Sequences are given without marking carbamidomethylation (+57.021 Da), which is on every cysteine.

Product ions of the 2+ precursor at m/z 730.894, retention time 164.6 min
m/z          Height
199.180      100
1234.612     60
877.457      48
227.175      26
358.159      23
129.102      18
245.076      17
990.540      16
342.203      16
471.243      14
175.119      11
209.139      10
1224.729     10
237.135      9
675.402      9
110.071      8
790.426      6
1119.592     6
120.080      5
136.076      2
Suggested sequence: LIDELSDLNSTLK (almost certain)
Modifications: none | Intensity explained: 87% | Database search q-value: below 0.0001 | Species: Pseudomonas putida | Observed mass: 1459.773 Da
Matched peaks:
mz,ion
675.402,y6
790.426,y7
877.457,y8
990.540,y9
1119.592,y10
1234.612,y11
227.175,b2
342.203,b3
471.243,b4
129.102,y1-H2O
199.180,a2
245.076,int. DE
358.159,int. IDE

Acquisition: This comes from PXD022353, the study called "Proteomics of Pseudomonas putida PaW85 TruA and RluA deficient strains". This sample is of Pseudomonas putida KT2440 origin. Recorded for this sample: strain: PaW85 (KT2440 isogenic); material: whole cells; genotype: wild type; medium: M9 glucose + casamino acids; time: mid-log phase. The proteins were cleaved with trypsin. Data acquired on LTQ Orbitrap XL.